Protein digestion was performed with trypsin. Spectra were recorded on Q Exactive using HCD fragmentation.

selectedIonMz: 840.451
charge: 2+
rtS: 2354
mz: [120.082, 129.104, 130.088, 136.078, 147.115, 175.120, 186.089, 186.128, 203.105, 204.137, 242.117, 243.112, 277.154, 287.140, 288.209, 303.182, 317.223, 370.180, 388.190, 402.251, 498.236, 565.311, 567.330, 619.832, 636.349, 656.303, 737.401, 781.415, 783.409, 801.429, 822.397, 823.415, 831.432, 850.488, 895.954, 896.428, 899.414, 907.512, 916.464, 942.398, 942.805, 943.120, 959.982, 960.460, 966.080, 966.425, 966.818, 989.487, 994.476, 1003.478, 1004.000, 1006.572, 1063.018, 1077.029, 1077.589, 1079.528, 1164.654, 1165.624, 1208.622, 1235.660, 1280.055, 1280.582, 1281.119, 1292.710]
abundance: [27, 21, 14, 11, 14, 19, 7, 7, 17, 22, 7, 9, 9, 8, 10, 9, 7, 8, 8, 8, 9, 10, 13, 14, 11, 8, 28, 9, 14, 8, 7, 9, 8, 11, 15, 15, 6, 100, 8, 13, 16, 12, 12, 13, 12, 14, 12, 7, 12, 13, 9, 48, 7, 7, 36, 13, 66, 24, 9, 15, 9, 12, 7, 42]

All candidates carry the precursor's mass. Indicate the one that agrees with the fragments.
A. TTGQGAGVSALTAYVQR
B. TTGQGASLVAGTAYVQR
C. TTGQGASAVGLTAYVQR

C, peptide TTGQGASAVGLTAYVQR. Matched b and y ions stand at 12 for A, 12 for B and 15 for C.

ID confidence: very strong, 99%
Fragment annotation: 907.51 = y8, 1164.65 = y11, 1006.57 = y9, 1292.71 = y13, 1077.59 = y10, 737.40 = y6, 175.12 = y1, 203.11 = b2, 1235.66 = y12, 850.49 = y7, 636.35 = y5, 136.08 = Imm-Y, 565.31 = y4, 243.11 = int GQG, 498.24 = b6-18, 781.42 = y16-17^2, 303.18 = y2, 656.30 = b8-18, 370.18 = b4-18, 831.43 = precursor-18^2, 287.14 = int TGQ, 388.19 = b4, 402.25 = y3, 242.12 = b3-18, 186.09 = int GQ